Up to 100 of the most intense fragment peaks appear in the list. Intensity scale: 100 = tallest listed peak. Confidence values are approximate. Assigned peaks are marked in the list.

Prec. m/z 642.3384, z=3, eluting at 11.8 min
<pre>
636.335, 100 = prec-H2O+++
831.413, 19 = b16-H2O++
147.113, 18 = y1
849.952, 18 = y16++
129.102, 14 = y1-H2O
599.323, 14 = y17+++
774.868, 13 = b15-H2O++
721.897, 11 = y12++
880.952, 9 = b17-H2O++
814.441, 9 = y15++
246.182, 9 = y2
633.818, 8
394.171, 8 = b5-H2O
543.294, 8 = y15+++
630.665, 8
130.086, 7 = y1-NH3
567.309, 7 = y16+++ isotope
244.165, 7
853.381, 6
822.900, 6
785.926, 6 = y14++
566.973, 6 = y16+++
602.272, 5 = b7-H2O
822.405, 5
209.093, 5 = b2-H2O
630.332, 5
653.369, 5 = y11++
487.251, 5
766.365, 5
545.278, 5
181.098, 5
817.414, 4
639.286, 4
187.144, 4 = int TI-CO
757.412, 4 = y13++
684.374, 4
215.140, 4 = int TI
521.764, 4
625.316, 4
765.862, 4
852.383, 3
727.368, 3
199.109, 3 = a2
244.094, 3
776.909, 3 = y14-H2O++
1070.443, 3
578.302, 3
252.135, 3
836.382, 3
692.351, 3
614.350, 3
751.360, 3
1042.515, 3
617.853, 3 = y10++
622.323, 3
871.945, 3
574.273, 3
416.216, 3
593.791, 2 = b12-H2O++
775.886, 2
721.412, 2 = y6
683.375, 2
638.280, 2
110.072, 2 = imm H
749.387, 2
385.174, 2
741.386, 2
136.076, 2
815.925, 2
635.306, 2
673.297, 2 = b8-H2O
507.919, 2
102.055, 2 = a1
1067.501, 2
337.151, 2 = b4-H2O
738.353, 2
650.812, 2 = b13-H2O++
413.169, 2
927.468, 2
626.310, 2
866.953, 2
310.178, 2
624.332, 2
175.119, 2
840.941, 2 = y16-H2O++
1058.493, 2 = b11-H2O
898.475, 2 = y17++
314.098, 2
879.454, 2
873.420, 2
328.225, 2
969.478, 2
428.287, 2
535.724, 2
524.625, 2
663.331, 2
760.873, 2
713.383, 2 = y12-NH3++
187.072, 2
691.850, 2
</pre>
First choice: EPAGGAHANRDKNFTIVK (0.99)
Elemental formula: C83H133N27O26 | Monoisotopic mass: 1923.9915 Da | Explained intensity: 64% | Cleavages seen: 11 of 17 | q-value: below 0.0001 | Taxon: Cellulophaga lytica

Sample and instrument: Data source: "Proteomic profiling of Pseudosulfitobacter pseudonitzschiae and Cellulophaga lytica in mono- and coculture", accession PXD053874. The study covers Cellulophaga lytica and Pseudosulfitobacter pseudonitzschiae. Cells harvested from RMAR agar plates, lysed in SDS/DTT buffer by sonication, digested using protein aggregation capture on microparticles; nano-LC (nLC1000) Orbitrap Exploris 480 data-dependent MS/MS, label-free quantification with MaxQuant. Recorded for this sample: material: cells from agar colonies; medium: RMAR agar (1.2% agar). Proteolytic enzyme: trypsin. The instrument was Orbitrap Exploris 480, and the fragmentation method was HCD.